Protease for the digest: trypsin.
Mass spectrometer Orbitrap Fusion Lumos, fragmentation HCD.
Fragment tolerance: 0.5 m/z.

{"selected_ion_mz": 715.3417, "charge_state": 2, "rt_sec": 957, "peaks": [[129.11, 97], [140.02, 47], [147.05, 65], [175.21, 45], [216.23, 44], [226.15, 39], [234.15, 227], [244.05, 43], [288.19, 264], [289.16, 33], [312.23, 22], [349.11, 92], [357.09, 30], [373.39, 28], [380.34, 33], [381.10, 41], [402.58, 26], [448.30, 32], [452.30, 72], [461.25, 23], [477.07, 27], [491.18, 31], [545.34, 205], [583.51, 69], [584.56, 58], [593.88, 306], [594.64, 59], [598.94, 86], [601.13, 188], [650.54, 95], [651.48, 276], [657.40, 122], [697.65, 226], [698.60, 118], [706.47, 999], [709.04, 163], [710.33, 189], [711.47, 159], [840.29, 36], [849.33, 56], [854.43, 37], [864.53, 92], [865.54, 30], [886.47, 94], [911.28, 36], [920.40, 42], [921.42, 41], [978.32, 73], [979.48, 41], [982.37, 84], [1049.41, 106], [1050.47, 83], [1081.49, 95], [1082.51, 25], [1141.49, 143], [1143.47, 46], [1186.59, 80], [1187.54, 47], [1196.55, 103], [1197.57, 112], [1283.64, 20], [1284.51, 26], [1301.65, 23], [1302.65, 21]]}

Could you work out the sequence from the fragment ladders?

The 2+ precursor ion, m/z 715.3417, has neutral mass 1428.669 Da.

y series | from C-terminus | start H2O + H+ (19.018):
y1 147.05: +128.03 = K/Q
y2 234.15: +87.10 = S
y3 349.11: +114.96 = D
y4 448.30: +99.19 = V
y? 849.33: +401.03 = a gap, left open
y? 978.32: +128.99 = E
y? 1049.41: +71.09 = A
y? 1186.59: +137.18 = H
y? 1301.65: +115.06 = D
Mass difference, last y ion to MH+: 128.03 = K/Q

The b-ion series, read from the N-terminus, with a start of 1.007 (one proton):
b2 244.05: +243.04 = tentatively D + K/Q, or E + N, or G + W, or R + S, order unknown
b3 381.10: +137.05 = H
b4 452.30: +71.20 = A
b? 840.29: +387.99 = a gap, left open
b? 911.28: +70.99 = A
b? 982.37: +71.09 = A
b? 1081.49: +99.12 = V
b? 1196.55: +115.06 = D
Going from the last b ion to the whole peptide (MH+ minus water): 215.12 = tentatively K/Q + S, or N + T, order unknown

The complement of y 849.33 lies 258.94 from b 840.29: tentatively C(+57.02) + V, or K/Q + M, order unknown

That gives (K/Q)DHAE<258.94>AAVDS(K/Q); these steps do not settle the rest.

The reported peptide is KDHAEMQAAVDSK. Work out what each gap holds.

258.94 Da is MQ, whose residues add up to 259.099.
Its calculated mass is 1428.667 Da, and the precursor gives 1428.669.

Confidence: very strong
Annotation:
129.11 → y1-H2O
147.05 → y1
226.15 → b2-H2O
234.15 → y2
244.05 → b2
349.11 → y3
381.10 → b3
448.30 → y4
452.30 → b4
593.88 → y11^2
598.94 → b11^2
651.48 → y12^2
706.47 → parent-H2O^2
840.29 → b7
849.33 → y8
911.28 → b8
978.32 → y9
979.48 → y9 iso1
982.37 → b9
1049.41 → y10
1050.47 → y10 iso1
1081.49 → b10
1082.51 → b10 iso1
1186.59 → y11
1187.54 → y11 iso1
1196.55 → b11
1284.51 → y12-NH3
1301.65 → y12
1302.65 → y12 iso1